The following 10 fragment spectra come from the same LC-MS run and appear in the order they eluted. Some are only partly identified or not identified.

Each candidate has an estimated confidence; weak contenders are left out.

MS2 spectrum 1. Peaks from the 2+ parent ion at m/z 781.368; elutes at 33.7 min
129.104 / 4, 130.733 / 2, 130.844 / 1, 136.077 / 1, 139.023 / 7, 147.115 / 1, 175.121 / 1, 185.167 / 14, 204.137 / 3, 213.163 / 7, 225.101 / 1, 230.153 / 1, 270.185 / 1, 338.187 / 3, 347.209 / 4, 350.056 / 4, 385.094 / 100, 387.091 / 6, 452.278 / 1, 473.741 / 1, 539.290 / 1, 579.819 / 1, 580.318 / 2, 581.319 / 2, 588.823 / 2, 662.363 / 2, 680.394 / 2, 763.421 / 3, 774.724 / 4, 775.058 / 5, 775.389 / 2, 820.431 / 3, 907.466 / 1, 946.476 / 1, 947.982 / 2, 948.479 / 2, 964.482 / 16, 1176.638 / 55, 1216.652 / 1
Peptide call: unassigned

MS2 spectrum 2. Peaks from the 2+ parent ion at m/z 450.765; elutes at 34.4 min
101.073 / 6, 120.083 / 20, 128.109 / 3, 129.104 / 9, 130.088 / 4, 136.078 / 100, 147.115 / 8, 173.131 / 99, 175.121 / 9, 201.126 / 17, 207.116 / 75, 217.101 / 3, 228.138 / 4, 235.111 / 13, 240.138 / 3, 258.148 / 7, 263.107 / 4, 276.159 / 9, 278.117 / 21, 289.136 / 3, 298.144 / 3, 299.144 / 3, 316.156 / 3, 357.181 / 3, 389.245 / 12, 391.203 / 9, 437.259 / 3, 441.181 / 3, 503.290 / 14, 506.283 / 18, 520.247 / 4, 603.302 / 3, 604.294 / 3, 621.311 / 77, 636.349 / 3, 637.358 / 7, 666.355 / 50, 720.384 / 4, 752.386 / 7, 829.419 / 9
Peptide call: unassigned

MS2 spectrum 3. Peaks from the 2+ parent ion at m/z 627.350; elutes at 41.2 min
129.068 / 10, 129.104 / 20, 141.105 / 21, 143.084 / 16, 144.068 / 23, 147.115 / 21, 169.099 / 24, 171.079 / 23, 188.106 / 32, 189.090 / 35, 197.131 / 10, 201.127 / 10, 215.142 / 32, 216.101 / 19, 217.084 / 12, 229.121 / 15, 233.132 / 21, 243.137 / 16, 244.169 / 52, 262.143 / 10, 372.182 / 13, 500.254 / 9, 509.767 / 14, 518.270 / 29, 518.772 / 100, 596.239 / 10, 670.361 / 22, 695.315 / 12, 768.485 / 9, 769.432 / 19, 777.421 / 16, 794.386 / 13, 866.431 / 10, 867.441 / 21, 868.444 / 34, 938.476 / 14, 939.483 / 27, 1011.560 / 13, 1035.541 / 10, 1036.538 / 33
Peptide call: not identified

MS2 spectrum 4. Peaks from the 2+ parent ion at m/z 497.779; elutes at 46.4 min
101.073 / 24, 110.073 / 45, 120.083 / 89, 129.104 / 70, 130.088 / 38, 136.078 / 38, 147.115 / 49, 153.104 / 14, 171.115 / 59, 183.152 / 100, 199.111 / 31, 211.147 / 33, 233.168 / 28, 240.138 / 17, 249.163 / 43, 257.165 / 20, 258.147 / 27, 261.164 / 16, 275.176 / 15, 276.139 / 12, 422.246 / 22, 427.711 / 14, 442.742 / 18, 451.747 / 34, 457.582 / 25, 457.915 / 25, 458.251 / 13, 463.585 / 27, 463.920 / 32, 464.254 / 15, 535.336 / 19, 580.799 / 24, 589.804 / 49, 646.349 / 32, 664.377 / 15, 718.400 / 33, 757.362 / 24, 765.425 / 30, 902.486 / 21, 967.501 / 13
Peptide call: YIGITNWK
Confidence: about even
Assigned peaks: y1-NH3 130.088, imm(Y) 136.078, y1 147.115, a2 249.163, y6 718.400

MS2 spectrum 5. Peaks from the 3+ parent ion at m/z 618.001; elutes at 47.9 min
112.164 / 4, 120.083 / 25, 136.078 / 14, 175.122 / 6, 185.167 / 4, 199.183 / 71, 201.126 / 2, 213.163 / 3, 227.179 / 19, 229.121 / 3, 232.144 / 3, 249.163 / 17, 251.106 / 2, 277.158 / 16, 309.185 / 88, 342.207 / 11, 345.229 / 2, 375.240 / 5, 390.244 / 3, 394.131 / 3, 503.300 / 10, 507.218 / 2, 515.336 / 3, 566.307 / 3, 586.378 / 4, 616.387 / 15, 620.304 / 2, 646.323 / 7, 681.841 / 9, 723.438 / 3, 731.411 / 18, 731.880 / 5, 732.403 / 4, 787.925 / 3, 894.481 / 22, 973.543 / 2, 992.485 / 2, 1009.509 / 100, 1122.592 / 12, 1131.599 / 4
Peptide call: none found

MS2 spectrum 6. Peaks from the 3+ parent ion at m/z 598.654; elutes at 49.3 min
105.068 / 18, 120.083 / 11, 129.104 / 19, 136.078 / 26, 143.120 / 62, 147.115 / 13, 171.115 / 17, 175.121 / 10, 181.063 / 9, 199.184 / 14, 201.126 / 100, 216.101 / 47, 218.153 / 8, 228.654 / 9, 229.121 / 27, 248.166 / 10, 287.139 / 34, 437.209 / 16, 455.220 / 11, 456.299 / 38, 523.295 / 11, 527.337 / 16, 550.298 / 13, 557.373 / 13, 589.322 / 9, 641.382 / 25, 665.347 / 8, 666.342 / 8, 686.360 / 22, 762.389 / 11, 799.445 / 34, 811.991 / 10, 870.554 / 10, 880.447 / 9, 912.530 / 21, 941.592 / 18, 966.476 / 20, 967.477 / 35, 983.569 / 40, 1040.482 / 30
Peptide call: no reliable match

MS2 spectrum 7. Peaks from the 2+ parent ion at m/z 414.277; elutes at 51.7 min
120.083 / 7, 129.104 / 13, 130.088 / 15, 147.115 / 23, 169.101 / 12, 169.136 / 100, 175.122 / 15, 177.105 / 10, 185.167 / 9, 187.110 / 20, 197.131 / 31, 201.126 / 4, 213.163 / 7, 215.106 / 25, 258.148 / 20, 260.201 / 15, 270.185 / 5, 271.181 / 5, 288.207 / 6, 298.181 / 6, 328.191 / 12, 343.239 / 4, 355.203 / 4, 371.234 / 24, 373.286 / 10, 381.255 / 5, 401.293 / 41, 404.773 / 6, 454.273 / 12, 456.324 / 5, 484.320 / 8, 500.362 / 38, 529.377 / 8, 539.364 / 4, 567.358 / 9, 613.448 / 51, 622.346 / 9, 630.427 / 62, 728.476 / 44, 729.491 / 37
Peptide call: VDLVILR
Confidence: highly likely
Species: Brochothrix thermosphacta
Assigned peaks: y1 175.122, a2 187.110, b2 215.106, y2-NH3 271.181, y2 288.207, b3 328.191, y3 401.293, y4 500.362, y5 613.448, y6 728.476

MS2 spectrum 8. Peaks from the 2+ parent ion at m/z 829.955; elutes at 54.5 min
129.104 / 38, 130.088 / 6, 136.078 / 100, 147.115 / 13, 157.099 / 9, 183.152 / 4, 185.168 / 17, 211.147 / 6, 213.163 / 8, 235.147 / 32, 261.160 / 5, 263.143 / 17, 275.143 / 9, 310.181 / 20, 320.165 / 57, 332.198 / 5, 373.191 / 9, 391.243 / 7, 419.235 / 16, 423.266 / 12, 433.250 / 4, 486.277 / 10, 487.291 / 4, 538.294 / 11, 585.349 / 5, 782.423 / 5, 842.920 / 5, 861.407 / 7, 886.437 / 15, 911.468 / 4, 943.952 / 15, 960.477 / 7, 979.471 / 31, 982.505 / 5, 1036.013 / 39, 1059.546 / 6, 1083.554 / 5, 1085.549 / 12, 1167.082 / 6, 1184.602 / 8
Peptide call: unassigned

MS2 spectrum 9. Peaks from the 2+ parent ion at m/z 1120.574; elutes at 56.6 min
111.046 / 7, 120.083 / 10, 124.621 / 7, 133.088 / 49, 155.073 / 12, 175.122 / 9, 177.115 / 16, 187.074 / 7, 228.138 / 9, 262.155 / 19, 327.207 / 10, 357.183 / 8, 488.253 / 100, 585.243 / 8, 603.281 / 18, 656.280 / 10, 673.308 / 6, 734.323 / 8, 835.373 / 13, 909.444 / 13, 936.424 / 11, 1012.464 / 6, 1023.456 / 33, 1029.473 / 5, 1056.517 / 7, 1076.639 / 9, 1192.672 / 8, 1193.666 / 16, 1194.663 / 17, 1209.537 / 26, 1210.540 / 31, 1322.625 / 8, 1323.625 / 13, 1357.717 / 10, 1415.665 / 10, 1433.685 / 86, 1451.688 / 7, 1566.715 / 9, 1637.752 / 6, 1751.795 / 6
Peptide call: not identified

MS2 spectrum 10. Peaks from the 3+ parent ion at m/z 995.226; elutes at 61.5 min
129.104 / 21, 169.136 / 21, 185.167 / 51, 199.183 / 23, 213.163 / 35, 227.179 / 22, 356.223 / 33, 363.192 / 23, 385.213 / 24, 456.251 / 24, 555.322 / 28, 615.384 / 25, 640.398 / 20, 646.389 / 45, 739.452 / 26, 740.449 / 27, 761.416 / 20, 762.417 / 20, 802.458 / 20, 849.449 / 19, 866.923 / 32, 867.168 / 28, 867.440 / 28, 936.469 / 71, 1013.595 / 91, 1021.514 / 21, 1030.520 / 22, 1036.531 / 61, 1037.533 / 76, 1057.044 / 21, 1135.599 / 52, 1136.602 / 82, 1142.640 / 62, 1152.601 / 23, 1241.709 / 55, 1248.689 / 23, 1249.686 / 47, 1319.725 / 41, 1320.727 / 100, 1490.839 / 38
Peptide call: QVYKLPESLSLQDGALVEPMAVAVQAVK
Confidence: about even
Assigned peaks: y1-H2O 129.104, y10 1013.595, b21²⁺ 1135.599, y11 1142.640, y12 1241.709

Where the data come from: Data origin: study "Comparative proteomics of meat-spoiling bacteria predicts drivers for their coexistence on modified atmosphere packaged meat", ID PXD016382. Experimental condition: material: bacterial cells; medium: meat simulation medium; time: exponential growth phase. Enzymatic digestion was performed using trypsin. The mass spectrometer used was Q Exactive HF-X, with HCD as the fragmentation method.